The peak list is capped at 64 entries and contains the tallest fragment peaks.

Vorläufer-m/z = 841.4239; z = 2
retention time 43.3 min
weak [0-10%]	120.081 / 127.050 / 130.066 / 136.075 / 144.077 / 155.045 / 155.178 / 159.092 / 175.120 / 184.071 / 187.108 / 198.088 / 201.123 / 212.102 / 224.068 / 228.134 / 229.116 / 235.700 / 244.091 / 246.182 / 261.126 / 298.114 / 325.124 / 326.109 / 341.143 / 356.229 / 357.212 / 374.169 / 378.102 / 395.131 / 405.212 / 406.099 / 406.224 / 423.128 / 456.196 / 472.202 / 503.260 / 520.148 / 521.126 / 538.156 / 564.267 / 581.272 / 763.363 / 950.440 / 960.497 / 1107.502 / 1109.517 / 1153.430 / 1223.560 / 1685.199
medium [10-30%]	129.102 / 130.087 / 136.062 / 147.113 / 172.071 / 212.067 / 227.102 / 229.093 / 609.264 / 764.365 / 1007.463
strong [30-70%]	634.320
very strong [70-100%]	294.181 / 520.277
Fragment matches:
147.113: y1+
246.182: y2+
960.497: y9+
229.116: b2+
472.202: b4+
609.264: b5+
129.102: y1-H2O+
130.087: y1-NH3+
356.229: y3-H2O+
357.212: y3-NH3+
201.123: a2+
Best candidate: DINEHLSVGDEVQVK
Match probability: 0.90
Other candidates: nothing close
Modifications: none; Monoisotopic mass: 1680.8319 Da; Precursor error: +0.8 ppm; Explained intensity: 18%; Cleavages seen: 6 of 14; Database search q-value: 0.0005; Measured neutral mass: 1680.833 Da; Order not fixed by the main ion series: D1-I2, N3-E4, S7-Q13

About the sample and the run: For digestion, trypsin was used.